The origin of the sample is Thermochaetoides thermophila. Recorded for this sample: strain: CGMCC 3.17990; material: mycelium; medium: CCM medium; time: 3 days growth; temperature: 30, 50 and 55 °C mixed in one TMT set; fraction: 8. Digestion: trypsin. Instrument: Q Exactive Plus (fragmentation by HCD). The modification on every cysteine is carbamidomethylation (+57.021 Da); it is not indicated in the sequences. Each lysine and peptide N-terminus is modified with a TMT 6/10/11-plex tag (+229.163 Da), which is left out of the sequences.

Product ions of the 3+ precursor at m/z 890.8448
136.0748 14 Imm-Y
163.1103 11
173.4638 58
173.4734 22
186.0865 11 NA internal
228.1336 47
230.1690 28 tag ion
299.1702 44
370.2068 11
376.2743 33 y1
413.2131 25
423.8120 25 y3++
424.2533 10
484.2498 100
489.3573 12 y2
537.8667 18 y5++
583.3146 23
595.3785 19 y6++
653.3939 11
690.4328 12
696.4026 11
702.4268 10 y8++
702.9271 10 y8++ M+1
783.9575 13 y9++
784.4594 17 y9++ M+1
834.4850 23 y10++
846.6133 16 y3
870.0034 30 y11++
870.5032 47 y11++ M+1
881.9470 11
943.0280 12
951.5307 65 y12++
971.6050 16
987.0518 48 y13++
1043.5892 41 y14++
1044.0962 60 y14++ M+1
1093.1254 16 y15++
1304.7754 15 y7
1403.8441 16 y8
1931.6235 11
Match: ANAVLAYATYVDDLDKLK
ID confidence: secure
PTMs: only the fixed ones
Elemental formula: C114[13C]12H203N24[15N]3O35
Explained intensity: 57%
Source protein: nitric oxide dioxygenase (CTHT_0019520, G0S336)
Organism: Chaetomium thermophilum
Precursor neutral mass: 2669.513 Da
Peptide ends: one end was not made by the enzyme